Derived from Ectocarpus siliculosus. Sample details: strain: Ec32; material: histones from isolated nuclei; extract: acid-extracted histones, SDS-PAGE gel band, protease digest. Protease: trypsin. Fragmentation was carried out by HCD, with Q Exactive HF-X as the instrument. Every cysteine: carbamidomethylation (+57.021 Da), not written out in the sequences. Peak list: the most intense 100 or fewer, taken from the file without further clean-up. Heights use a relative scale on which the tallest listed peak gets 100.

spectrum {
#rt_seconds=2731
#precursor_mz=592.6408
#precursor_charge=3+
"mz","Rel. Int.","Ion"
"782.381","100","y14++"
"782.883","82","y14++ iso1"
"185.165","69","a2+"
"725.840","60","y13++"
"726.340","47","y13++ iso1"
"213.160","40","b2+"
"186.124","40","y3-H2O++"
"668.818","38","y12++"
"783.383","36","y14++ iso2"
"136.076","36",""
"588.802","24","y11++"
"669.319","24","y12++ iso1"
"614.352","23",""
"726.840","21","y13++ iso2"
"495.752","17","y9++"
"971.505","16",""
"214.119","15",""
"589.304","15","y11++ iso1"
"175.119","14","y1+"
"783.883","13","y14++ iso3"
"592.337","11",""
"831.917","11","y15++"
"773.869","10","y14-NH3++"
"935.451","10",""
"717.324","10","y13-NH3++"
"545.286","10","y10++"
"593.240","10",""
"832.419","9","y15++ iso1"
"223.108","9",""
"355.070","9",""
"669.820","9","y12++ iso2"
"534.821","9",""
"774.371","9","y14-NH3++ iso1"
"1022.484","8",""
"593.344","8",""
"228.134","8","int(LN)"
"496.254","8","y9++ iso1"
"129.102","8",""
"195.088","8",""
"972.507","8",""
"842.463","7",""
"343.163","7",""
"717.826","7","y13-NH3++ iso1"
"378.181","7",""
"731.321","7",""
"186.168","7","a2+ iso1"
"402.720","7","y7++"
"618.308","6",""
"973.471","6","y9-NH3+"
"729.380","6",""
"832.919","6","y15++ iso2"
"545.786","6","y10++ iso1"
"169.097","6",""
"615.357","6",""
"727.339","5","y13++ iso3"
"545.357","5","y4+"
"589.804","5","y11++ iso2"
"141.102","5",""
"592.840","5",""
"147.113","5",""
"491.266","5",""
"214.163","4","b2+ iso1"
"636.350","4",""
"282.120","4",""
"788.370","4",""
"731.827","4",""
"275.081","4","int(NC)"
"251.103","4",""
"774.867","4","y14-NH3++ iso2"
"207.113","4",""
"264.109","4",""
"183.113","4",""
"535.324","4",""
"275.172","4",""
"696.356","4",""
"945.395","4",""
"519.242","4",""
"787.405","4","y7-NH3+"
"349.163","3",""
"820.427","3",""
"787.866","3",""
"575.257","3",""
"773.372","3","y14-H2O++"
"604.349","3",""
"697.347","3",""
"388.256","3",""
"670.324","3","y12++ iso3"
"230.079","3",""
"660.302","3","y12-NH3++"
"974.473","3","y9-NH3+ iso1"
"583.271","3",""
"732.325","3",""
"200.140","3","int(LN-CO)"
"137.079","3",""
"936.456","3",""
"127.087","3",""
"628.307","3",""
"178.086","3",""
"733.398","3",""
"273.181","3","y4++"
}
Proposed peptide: LVLNCSVGESGDRLTR, 0.99
Molecular formula: C72H126N24O26S | Calculated mass: 1774.8996 Da | Precursor mass error: +0.6 ppm | Share of listed intensity explained: 69% | Backbone bonds with an ion: 10 of 15 | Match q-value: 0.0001 | Protein's organism: Ectocarpus siliculosus | Observed mass: 1774.901 Da | Residues whose order the peaks leave open: G8-E9, S10-D12, R13-T15